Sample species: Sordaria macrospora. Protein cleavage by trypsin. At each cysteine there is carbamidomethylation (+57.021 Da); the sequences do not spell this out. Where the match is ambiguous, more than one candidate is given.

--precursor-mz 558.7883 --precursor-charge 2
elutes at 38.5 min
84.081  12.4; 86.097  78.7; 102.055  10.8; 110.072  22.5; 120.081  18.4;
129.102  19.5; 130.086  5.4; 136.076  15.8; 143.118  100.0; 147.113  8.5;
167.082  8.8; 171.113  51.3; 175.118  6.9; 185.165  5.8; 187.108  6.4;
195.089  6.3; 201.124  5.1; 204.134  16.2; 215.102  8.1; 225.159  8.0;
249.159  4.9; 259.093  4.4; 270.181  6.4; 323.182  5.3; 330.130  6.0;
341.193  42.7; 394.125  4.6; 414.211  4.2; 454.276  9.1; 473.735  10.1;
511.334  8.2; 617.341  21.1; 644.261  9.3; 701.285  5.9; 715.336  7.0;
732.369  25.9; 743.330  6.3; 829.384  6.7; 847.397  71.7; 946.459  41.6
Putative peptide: GLVDDYLHGK [0.99]
Share of listed intensity explained: 86%; Cleavages seen: 8 of 9; Observed mass: 1115.562 Da; Specificity: one end was not made by the enzyme
Ion assignments:
84.081 imm(K-NH3)
86.097 imm(L/I)
110.072 imm(H)
129.102 y1-H2O
130.086 y1-NH3
136.076 imm(Y)
143.118 a2
147.113 y1
171.113 b2
187.108 y2-NH3
195.089 HG internal
204.134 y2
215.102 VD internal
270.181 b3
323.182 y3-H2O
330.130 VDD internal
341.193 y3
394.125 DDY internal
414.211 YLH internal
454.276 y4
473.735 y8(2+)
617.341 y5
715.336 y6-NH3
732.369 y6
829.384 y7-H2O
847.397 y7
946.459 y8